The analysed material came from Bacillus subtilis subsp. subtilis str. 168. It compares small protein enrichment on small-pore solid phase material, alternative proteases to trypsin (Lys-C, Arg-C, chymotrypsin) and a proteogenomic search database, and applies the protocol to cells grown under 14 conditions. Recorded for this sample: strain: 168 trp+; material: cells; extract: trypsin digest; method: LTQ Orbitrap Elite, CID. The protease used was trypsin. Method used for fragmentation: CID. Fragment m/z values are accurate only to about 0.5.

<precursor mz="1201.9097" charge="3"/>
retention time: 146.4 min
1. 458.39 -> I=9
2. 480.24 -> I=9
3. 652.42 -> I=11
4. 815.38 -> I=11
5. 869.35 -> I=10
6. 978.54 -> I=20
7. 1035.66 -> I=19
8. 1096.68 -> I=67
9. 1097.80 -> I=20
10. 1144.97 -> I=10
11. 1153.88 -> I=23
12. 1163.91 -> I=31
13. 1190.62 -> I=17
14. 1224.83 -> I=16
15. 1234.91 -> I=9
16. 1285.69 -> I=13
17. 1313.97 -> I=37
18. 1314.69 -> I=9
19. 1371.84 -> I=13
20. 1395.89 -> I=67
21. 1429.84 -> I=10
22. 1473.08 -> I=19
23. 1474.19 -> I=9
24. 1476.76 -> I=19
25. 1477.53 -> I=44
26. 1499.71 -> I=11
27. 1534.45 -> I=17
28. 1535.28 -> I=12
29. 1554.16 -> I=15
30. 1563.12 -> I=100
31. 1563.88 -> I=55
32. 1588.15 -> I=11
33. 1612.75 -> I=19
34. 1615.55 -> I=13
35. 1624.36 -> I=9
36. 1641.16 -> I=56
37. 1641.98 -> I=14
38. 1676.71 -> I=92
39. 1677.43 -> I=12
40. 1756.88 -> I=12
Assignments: y4 (458.39); y10 (1096.68); y11 +K (1224.83); y12 +F (1371.84); y13 +T (1473.08); y14 +D (1588.15); y21 2+ (1234.91); y23 2+ +GT (1313.97); y25 2+ +YY (1476.76); y26 2+ +D (1534.45); y27 2+ +G (1563.12); y28 2+ +V (1612.75); y29 2+ +G (1641.16); y30 2+ +A (1676.71); y31 3+ +H (1163.91); b5 (480.24); b7 +GD (652.42); b8 +Y (815.38); b9 +Y (978.54); b10 +G (1035.66); b14 (1499.71); b16 +QE (1756.88); b21 2+ (1190.62); b23 3+ +KP (869.35); b29 2+ (1624.36); b29-H2O 2+ (1615.55); y10 isotope (1097.80); y13 isotope (1474.19)
Hits: {"DHAGVGDYYGTYEAQELFDTFKPEELGITPLK": 0.99}
Modifications: none
Intensity explained: 71%
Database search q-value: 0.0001
Protein: Sulfate adenylyltransferase (sat, O34764)
Location: 281-312
Organism: Bacillus subtilis
Neutral mass: 3602.707 Da
Order not fixed by the main ion series: Y12-A14, Q15-E16, L17-F18, E24-I28, P30-K32